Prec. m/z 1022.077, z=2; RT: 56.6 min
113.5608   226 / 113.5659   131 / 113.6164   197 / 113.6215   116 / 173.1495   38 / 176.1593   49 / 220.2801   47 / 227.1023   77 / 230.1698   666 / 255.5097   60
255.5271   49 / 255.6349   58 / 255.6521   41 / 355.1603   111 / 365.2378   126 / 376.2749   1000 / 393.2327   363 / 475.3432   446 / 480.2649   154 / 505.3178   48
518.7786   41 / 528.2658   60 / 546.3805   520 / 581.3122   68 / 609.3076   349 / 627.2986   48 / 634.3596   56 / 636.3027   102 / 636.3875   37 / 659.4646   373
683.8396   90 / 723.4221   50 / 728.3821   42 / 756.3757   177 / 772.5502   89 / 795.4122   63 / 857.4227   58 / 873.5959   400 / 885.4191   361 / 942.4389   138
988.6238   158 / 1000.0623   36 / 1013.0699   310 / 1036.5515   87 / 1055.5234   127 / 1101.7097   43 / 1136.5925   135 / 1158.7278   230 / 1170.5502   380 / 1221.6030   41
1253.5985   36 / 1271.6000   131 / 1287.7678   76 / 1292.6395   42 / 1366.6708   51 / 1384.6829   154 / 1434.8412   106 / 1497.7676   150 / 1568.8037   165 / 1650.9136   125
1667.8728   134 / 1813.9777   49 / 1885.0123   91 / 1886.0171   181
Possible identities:
  [+229.1629]-YSEFEGLDTILAVK[+229.1629] | 0.99
Elemental formula: C89[13C]8H153N17[15N]2O28
Cleavages seen: 13 of 13
Protein match: Glycerophosphoryl diester phosphodiesterase (DQK91_15225, A0A6P1ZHH1)
Fragment ions: y1 = 376.2749, y2 = 475.3432, y3 = 546.3805, y4 = 659.4646, y5 = 772.5502, y6 = 873.5959, y7 = 988.6238, y8 = 1101.7097, y9 = 1158.7278, y10 = 1287.7678, y11 = 1434.8412, y13 = 1650.9136, b1 = 393.2327, b2 = 480.2649, b3 = 609.3076, b4 = 756.3757, b5 = 885.4191, b6 = 942.4389, b7 = 1055.5234, b8 = 1170.5502, b9 = 1271.6000, b10 = 1384.6829, b11 = 1497.7676, b12 = 1568.8037, b13 = 1667.8728, b9-H2O = 1253.5985, b10-H2O = 1366.6708, a1 = 365.2378, a3 = 581.3122, a4 = 728.3821, a5 = 857.4227, p-H2O++ = 1013.0699, tag ion = 230.1698
Further peaks fit a co-eluting peptide: [+229.1629]-FFQAGLENPEQVALATDEELEEK[+229.1629] (3+), giving y2 = 505.3178, y3 = 634.3596, b8 = 1136.5925, y8 = 1221.6030, y9 = 1292.6395

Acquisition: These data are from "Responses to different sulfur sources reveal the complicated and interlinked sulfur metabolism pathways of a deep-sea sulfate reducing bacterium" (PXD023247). This one is from Oceanidesulfovibrio marinus. Recorded for this sample: run type: fraction series; strain: CS1; material: cells. Cleavage enzyme: trypsin. Fragmentation: HCD; instrument: Q Exactive Plus.